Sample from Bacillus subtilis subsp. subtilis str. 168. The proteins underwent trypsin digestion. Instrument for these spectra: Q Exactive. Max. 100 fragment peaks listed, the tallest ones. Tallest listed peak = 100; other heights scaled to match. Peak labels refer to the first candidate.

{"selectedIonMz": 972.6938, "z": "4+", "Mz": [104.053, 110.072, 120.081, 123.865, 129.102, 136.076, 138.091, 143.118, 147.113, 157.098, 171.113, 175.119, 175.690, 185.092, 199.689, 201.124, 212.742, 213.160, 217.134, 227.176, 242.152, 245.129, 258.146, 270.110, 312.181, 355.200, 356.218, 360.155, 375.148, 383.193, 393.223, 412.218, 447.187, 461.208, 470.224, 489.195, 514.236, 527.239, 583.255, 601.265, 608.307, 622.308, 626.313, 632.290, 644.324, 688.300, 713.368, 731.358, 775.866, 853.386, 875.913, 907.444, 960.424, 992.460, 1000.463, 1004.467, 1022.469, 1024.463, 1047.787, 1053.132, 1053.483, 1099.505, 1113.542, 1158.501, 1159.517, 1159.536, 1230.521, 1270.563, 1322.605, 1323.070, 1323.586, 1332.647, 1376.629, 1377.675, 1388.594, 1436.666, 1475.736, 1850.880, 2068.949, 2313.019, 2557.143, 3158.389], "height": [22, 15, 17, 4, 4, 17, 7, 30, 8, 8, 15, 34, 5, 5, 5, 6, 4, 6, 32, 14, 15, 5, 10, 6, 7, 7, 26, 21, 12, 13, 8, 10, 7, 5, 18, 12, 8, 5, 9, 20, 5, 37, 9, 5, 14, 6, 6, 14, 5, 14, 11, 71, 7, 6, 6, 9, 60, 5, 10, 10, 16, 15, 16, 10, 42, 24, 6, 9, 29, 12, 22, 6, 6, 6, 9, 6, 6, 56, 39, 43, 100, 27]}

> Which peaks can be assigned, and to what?
175.119 y(1) +R; 312.181 y(2) +H; 622.308 y(4) +FY; 907.444 y(7) +GID; 1022.469 y(8) +D; 1159.536 y(9) +H; 1322.605 y(10) +Y; 1850.880 y(15); 2068.949 y(17) +SM; 1099.505 y(18)^2 +E; 2313.019 y(19) +D; 2557.143 y(21) +PF; 1053.132 y(27)^3; 171.113 b(2) +GL; 258.146 b(3) +S; 644.324 b(7); 731.358 b(8) +S; 1000.463 b(11) +PN[+0.9840]G; 1113.542 b(12) +I; 1004.467 y(8)-H2O; 1270.563 y(21)-NH3^2; 412.218 b(5)-H2O; 527.239 b(6)-H2O; 626.313 b(7)-H2O; 143.118 a(2); 157.098 internal-SP-CO; 185.092 internal-SP; 201.124 internal-LS; 217.134 internal-PF-CO; 245.129 internal-PF; 270.110 internal-PN[+0.9840]G; 360.155 internal-PFD; 383.193 internal-PN[+0.9840]GI; 447.187 internal-SPFD; 489.195 internal-PFDE; 514.236 internal-PN[+0.9840]GIM; 601.265 internal-PN[+0.9840]GIMS; 104.053 imm(M); 110.072 imm(H); 120.081 imm(F); 136.076 imm(Y)

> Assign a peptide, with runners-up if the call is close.
GLSTADVSPN[+0.9840]GIMSPFDESMTSLNLYHDGIDFYHR
Confidence: good, 90%